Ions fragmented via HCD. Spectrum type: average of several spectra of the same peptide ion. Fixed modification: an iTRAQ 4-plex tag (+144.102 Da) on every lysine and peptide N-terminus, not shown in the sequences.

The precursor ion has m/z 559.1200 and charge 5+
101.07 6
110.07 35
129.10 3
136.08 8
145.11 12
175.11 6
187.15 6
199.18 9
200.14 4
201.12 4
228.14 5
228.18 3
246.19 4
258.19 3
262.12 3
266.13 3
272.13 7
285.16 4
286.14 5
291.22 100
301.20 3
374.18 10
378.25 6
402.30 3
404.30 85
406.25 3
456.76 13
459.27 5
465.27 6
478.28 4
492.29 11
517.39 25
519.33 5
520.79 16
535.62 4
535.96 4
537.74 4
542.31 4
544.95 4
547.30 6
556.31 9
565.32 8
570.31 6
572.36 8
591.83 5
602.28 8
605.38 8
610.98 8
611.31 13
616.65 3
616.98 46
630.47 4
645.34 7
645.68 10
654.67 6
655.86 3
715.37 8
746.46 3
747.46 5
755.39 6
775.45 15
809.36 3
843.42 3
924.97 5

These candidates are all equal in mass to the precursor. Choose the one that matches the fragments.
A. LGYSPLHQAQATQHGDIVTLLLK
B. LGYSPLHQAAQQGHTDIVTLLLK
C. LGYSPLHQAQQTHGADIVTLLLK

Pick B, LGYSPLHQAAQQGHTDIVTLLLK.

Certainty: 99%
Annotated peaks:
101.07: Q immonium
110.07: H immonium
136.08: Y immonium
145.11: whole tag
201.12: internal VT
258.19: b1
266.13: internal HQ
291.22: y1
404.30: y2
456.76: b7++
478.28: b3
517.39: y3
520.79: b8++
544.95: b14+++
547.30: b4-H2O
556.31: b9++
565.32: b4
591.83: b10++
616.98: b16+++
630.47: y4
654.67: b17+++
655.86: b11++
747.46: a6
775.45: b6
924.97: b16++